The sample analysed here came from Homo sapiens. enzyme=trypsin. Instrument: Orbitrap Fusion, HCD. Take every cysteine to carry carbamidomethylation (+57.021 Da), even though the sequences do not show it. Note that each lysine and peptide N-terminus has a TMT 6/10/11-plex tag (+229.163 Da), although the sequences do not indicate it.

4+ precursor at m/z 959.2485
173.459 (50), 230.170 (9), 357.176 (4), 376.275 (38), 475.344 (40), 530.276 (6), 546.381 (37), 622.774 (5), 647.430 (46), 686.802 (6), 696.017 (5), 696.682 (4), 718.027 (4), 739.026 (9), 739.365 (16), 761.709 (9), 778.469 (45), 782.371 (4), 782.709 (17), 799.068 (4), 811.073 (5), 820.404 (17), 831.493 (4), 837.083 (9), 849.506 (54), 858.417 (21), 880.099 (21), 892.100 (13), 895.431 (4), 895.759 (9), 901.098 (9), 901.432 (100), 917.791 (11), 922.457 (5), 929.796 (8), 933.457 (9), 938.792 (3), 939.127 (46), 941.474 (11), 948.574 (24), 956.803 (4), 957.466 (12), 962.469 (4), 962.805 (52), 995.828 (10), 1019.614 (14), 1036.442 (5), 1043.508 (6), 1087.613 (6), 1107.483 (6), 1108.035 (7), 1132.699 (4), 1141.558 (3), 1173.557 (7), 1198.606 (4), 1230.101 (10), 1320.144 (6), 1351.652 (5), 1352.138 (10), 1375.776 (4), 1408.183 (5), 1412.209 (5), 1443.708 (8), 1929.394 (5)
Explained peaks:
ion	m/z
b19³⁺	901.432
y6	849.506
b21³⁺	962.805
y4	647.430
b20³⁺	939.127
y5	778.469
y2	475.344
y1	376.275
y3	546.381
y7	948.574
b18³⁺	858.417
b16³⁺	782.709
b17³⁺	820.404
b15³⁺+i	739.365
y8	1019.614
b17²⁺	1230.101
b22³⁺	995.828
whole tag	230.170
b15³⁺	739.026
b21²⁺	1443.708
b15²⁺	1108.035
b16²⁺	1173.557
b3	530.276
b8	1107.483
b10²⁺	686.802
b14²⁺	1043.508
b12²⁺	922.457
b20²⁺	1408.183
b9²⁺	622.774
b19²⁺	1351.652
b7	1036.442
b14³⁺	696.017
y6-H2O	831.493
y11	1375.776
internal INE	357.176
y9	1132.699
Best hit: GQDM(+15.99)ETEAHQNKLEEMINELAVAMTAVK
P(correct): 0.99
Precursor mass error: +0.8 ppm; Share of listed intensity explained: 74%; Bonds covered: 20 of 27; Stretches of unproven order: G1-D3, M4-E7, N11-K12, L13-E14